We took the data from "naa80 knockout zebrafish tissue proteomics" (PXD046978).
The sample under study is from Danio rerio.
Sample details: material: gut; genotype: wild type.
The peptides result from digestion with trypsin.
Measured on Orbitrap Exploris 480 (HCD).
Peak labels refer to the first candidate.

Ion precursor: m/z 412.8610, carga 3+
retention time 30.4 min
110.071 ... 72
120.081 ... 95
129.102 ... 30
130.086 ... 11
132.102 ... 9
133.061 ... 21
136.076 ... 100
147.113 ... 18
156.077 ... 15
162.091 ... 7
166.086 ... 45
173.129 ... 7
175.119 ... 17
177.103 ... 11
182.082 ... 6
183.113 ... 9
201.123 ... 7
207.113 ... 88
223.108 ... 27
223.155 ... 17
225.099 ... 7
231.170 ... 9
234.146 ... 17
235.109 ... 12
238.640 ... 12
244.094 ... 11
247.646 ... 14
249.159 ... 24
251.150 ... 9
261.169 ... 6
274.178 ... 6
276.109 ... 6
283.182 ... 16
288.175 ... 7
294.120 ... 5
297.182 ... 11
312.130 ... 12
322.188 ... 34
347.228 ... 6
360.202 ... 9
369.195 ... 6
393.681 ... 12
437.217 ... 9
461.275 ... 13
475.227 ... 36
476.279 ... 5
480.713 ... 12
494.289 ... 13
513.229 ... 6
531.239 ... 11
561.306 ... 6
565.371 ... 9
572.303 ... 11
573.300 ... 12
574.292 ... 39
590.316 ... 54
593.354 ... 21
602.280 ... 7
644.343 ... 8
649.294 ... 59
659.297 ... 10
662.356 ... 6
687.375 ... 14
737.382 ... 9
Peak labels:
110.07,H immonium
120.08,F immonium
136.08,Y immonium
175.12,y1
249.16,a2
294.12,SSH-H2O internal
312.13,SSH internal
322.19,y2
393.68,y6++
437.22,y3
480.71,y8++
649.29,y5
Best match: YISSHPDDFR
Match probability: 85%
Molecular formula: C55H77N15O18
Calculated mass: 1235.5571 Da
Mass error: +3.3 ppm
Explained intensity: 37%
Bond coverage: 6 of 9
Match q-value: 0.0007
Source protein: Valine--tRNA ligase (vars1, F1Q740)
Location: 5-14